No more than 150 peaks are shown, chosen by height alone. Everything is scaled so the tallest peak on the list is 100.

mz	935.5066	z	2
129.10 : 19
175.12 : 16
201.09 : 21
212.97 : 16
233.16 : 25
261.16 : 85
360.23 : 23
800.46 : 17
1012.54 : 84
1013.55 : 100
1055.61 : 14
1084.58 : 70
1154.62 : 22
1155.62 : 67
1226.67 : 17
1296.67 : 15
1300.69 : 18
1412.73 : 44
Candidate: FLVVDAAAAPDAIAEQIR
ID confidence: fairly confident, 90%
PTMs: none
Precursor mass error: -0.5 ppm
Cleavages seen: 6 of 17
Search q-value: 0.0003
Neutral mass: 1868.999 Da
Residues the ladder does not order: F1-L2, V4-A7, P10-D11, A12-I17
Identified fragments: 175.12 is y1 | 800.46 is y7 | 1012.54 is y9 | 1154.62 is y11 | 261.16 is b2 | 360.23 is b3 | 233.16 is a2 | 201.09 is internal AE | 1013.55 is y9 13C

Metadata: The sample was sourced from Microbacterium sp. Experimental condition: strain: HG3. Proteolytic enzyme: trypsin. Instrument used: Q Exactive HF.